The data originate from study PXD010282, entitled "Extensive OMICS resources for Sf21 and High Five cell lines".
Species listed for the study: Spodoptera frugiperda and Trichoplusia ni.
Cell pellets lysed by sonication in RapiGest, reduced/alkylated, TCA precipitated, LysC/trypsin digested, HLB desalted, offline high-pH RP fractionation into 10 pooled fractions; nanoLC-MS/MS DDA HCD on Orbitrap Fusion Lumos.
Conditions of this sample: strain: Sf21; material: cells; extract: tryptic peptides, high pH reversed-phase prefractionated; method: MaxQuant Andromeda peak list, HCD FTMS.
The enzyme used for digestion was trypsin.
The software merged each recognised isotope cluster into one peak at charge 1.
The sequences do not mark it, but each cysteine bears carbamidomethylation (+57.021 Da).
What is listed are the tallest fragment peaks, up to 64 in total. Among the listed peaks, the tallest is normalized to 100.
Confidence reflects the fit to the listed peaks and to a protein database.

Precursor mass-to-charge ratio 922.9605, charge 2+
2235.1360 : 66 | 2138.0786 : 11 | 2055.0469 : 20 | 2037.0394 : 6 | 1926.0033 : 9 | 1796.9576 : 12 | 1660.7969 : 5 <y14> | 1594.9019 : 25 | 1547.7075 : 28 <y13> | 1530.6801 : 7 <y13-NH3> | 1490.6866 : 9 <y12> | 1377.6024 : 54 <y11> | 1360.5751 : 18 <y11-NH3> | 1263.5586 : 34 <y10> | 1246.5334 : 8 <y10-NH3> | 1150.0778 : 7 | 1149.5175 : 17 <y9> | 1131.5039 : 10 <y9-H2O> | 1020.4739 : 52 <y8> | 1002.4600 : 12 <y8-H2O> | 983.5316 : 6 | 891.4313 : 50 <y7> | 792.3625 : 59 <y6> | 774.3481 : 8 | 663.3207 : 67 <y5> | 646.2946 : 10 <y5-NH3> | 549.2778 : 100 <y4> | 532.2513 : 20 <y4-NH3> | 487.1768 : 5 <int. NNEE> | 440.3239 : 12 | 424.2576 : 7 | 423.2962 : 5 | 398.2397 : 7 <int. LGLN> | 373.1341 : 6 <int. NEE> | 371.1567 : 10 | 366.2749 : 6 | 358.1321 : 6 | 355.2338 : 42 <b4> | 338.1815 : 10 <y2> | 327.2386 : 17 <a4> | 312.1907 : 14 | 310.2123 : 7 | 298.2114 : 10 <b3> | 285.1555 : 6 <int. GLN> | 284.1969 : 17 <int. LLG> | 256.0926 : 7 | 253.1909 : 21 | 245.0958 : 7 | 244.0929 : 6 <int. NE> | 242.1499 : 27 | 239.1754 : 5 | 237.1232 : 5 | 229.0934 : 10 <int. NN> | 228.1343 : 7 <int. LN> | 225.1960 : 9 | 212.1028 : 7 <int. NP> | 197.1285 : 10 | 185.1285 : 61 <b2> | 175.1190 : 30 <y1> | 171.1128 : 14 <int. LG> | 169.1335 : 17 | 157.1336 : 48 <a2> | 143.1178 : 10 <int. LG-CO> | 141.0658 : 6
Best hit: ALLGLNNEEVENPNYR - near certain
Elemental formula: C79H125N23O28 | Calculated monoisotopic mass: 1843.9064 Da | Mass error: +0.0 ppm | Intensity explained: 71% | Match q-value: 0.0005 | Order not fixed by the main ion series: A1-L2, P13-N14